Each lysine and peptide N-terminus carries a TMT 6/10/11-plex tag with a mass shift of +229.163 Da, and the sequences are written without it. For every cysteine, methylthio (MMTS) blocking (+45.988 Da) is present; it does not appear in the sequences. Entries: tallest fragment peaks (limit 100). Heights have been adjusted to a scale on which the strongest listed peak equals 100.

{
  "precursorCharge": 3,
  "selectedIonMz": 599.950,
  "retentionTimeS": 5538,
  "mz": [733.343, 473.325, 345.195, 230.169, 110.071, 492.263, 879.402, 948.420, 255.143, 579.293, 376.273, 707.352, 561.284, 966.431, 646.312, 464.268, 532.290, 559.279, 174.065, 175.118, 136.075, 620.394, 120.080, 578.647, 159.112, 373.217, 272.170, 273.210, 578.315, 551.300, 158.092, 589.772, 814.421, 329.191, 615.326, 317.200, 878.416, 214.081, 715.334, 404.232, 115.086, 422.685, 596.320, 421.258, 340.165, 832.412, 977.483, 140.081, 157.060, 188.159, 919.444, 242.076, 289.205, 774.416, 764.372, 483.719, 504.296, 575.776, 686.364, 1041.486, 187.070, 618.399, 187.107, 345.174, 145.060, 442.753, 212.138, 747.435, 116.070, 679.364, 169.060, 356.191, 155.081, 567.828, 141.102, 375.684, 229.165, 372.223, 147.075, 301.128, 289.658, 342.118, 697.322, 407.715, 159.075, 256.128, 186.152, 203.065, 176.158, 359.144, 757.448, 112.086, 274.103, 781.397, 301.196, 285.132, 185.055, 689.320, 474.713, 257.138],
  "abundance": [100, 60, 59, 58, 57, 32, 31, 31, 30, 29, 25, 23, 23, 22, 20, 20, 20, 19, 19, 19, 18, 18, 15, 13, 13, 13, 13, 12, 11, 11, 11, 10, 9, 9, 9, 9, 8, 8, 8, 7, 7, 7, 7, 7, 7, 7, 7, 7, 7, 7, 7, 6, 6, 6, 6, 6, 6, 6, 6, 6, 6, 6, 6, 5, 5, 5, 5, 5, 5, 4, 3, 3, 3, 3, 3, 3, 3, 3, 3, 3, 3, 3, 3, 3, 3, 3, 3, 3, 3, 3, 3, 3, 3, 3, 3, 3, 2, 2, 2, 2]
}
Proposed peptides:
- DFSQGDSVSSGETPR - 0.99
Theoretical neutral mass: 1796.8380 Da | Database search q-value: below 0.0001
Fragment ions: Imm-R-NH3 (112.086) | Imm-F (120.080) | int. SG (145.060) | y1-NH3 (158.092) | int. GE-CO (159.075) | int. SV-CO (159.112) | int. GE-H2O (169.060) | y1 (175.118) | int. DS-H2O (185.055) | int. GE (187.070) | int. SV (187.107) | int. DS (203.065) | cleaved tag (230.169) | y2-NH3 (255.143) | y2 (272.170) | int. SGE (274.103) | a1 (317.200) | b1 (345.195) | y3-NH3 (356.191) | y3 (373.217) | a2 (464.268) | b2 (492.263) | a3 (551.300) | y5 (559.279) | b3-H2O (561.284) | b3 (579.293) | y6 (646.312) | b4 (707.352) | y7-H2O (715.334) | y7 (733.343) | b5 (764.372) | y8 (832.412) | b6 (879.402) | y9 (919.444) | b7-H2O (948.420) | b7 (966.431)

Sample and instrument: The study's record names Mus musculus and Rattus norvegicus. The digest was prepared with trypsin. Instrument | Q Exactive HF.